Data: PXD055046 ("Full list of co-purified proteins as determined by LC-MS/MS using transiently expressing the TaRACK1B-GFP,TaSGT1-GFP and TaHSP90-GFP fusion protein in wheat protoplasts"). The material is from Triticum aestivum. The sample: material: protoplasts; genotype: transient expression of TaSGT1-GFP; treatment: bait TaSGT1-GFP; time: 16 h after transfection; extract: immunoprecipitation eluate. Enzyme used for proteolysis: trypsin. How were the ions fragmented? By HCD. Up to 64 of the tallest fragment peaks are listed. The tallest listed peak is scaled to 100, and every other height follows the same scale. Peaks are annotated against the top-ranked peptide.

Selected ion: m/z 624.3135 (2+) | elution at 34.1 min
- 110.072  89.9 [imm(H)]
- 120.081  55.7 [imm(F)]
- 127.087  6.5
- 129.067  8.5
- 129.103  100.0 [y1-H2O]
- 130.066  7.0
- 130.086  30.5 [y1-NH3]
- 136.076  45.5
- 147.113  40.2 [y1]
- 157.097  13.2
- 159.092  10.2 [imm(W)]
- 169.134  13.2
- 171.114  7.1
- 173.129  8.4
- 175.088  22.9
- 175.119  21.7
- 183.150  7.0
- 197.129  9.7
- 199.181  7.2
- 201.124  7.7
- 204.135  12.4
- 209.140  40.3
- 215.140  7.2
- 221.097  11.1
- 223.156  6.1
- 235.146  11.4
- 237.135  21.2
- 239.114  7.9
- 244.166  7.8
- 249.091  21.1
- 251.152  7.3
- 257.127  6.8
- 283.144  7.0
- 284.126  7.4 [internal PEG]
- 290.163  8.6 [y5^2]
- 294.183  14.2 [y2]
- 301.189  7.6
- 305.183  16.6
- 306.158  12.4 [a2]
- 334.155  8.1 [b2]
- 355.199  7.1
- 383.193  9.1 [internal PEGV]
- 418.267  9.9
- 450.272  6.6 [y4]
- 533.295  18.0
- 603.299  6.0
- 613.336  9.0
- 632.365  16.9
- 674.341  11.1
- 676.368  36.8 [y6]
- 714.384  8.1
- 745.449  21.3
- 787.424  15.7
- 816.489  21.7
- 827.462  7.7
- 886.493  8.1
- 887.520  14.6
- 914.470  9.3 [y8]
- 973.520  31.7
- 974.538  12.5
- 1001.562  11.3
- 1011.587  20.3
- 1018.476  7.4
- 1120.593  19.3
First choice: FWTHPEGVFK 99%
Mods: none; Molecular formula: C62H82N14O14; Intensity explained: 40%; Backbone bonds with an ion: 6 of 9; Neutral mass: 1246.612 Da; Residues whose order the peaks leave open: F1-W2, T3-H4, G7-V8